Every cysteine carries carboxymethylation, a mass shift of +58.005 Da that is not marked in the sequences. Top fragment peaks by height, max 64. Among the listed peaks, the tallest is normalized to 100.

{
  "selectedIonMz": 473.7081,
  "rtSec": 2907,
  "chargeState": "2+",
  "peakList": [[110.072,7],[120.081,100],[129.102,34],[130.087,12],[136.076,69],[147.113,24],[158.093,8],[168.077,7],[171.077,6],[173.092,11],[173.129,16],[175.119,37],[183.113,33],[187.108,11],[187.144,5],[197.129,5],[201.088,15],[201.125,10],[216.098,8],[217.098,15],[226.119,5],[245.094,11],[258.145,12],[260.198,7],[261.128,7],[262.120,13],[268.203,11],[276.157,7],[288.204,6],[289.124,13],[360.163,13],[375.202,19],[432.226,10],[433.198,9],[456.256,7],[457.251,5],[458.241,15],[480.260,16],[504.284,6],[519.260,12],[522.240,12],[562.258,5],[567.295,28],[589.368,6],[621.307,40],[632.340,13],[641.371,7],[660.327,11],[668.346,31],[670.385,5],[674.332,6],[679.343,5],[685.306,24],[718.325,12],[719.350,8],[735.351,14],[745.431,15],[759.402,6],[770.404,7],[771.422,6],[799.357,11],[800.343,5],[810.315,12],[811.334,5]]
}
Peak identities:
y1 +R: 175.119
y3 +AE: 375.202
y4 +M(ox): 522.240
y5 +Y: 685.306
y6 +N: 799.357
b2 +FN: 262.120
y1-NH3: 158.093
y4-CH4SO: 458.241
y5-CH4SO: 621.307
y6-CH4SO: 735.351
b2-NH3: 245.094
imm(F): 120.081
imm(Y): 136.076
Leading candidate: FNYM(ox)AER (firm)
Error: +0.2 ppm
Explained intensity: 40%
Cleavages seen: 5 of 6
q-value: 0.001
Source protein: SH2/SH3 adapter protein NCK1 (NCK1, P16333)
Position in protein: 115-121
Species: Homo sapiens
Order not fixed by the main ion series: A5-E6

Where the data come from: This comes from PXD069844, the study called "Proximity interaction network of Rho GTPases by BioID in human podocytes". organism=Homo sapiens. Experimental condition: material: immortalized podocytes, streptavidin pulldown; treatment: BioID bait Rac1; genotype: nucleotide-free mutant. The protein sample was treated with trypsin for digestion. Mass spectrometer used: Orbitrap Fusion.